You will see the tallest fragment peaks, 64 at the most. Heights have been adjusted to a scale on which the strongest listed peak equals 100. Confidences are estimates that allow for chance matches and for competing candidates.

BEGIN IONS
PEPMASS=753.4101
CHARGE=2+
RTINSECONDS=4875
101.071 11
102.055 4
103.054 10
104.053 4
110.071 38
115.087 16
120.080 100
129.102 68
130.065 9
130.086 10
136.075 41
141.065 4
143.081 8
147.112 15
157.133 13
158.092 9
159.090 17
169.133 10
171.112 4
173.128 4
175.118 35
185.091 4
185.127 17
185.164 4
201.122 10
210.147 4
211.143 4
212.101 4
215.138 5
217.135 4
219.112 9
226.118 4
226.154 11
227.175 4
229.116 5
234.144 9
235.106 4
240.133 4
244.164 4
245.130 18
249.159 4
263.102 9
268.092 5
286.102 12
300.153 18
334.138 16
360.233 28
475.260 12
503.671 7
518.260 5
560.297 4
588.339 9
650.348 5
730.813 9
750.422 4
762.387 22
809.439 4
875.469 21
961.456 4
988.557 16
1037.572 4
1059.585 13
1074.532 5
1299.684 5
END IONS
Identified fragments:
F immonium: 120.080
a2: 157.133
y1-NH3: 158.092
y1: 175.118
b2: 185.127
internal LD-CO: 201.122
internal FA: 219.112
internal LL: 227.175
internal LD: 229.116
internal DF-CO: 235.106
internal DF: 263.102
b3: 300.153
internal ADF: 334.138
y3: 360.233
y4: 475.260
b5: 518.260
y5: 588.339
y6: 762.387
y7: 875.469
y8: 988.557
y9: 1059.585
Rank 1: LADFALLC(pam)LDGKR
Posterior probability: 90%
Other contenders: n/a
Molecular formula: C67H112N18O19S | Theoretical neutral mass: 1504.8072 Da | Precursor error: -1.0 ppm | Share of listed intensity explained: 47% | Bond coverage: 10 of 12 | Order not fixed by the main ion series: L1-A2, G11-K12

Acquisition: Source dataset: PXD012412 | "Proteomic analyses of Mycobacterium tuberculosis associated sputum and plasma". Species listed for the study: Mycobacterium tuberculosis and Homo sapiens. Conditions of this sample: extract: FASP tryptic digest. Digestion: trypsin. Instrument = Q Exactive; fragmentation = HCD.